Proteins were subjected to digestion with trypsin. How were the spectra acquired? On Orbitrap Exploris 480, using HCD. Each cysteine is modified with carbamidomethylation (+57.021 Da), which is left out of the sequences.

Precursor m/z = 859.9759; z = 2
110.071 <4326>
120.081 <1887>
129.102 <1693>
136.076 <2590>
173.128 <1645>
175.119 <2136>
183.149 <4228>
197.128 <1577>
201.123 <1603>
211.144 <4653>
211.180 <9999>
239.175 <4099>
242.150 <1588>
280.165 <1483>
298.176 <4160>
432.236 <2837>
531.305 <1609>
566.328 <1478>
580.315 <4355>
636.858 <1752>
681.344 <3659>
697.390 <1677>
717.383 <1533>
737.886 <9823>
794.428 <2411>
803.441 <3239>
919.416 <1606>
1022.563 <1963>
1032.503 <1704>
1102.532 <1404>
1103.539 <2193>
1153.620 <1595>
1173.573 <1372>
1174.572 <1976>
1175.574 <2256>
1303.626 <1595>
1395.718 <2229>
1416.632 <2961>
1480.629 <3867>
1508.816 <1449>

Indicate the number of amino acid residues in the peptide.
16 residues long.

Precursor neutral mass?
1717.937 Da [(m/z − 1.00728) × 2].

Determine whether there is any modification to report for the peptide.
No, none to report.

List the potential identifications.
  LPLGNATQVQHLSDLL, 0.99

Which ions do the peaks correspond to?
737.89 b14++, 211.14 b2, 580.32 b11++, 110.07 immonium H, 183.15 a2, 803.44 y15++, 794.43 b15++, 1395.72 y13, 1022.56 b10, 636.86 b12++, 697.39 y6, 173.13 LS-CO internal, 201.12 LS internal, 1153.62 y10, 566.33 b6, 1508.82 y14